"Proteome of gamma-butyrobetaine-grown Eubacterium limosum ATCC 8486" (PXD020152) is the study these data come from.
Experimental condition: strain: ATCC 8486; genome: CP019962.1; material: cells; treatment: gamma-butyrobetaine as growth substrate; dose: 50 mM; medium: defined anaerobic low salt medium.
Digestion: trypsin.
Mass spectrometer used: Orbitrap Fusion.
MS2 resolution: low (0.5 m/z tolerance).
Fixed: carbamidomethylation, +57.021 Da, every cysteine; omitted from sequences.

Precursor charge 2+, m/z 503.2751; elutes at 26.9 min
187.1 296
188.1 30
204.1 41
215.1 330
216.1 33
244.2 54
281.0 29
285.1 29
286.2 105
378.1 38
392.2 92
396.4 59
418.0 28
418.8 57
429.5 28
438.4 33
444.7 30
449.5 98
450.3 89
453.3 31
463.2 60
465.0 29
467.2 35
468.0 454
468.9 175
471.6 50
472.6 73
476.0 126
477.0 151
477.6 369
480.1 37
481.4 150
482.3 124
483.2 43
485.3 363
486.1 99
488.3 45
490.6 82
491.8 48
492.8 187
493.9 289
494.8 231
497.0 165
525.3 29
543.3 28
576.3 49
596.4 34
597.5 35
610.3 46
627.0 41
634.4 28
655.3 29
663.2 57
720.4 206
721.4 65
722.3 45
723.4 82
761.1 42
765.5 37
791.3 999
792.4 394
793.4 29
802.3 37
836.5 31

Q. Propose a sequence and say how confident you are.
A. TLAGSLAGMGK, probability 0.99

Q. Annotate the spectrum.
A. {"y9": 791.3, "y9 M+1": 792.4, "b2": 215.1, "a2 or y2-NH3": 187.1, "y8": 720.4, "b3": 286.2, "y4": 392.2, "y8 M+1": 721.4, "y5": 463.2, "y6": 576.3, "y2": 204.1, "b7-H2O": 596.4, "b6-H2O": 525.3, "b6": 543.3}